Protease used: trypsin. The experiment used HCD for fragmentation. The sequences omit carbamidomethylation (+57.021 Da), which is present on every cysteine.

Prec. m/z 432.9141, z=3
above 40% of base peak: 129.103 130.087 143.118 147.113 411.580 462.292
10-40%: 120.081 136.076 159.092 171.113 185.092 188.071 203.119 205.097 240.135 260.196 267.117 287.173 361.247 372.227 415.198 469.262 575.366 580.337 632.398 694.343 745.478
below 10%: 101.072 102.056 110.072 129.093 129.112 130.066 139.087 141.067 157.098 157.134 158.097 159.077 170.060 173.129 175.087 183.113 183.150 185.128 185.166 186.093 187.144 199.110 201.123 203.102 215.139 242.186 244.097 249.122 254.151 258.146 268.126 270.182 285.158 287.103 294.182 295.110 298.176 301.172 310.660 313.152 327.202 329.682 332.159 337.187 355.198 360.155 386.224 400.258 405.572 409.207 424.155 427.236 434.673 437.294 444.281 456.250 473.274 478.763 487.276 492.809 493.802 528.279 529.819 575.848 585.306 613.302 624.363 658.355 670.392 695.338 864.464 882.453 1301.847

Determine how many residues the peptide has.
It contains 11 residues.

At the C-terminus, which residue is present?
The residue is lysine (K).

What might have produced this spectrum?
* M[Oxidation]FEKLGITTIK [99%]

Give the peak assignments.
  129.103 y1-18
  147.113 y1
  130.087 y1-17
  411.580 precursor-64(3+)
  462.292 y4
  120.081 Imm-F
  632.398 y6
  260.196 y2
  361.247 y3
  267.117 a2
  745.478 y7
  575.366 y5
  437.294 y8(2+)
  427.236 precursor-17(3+)
  424.155 b3
  492.809 y9-18(2+)
  658.355 b6-64
  242.186 y2-18
  360.155 b3-64
  444.281 y4-18
  295.110 b2
  102.056 Imm-E

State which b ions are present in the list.
b2 and b3.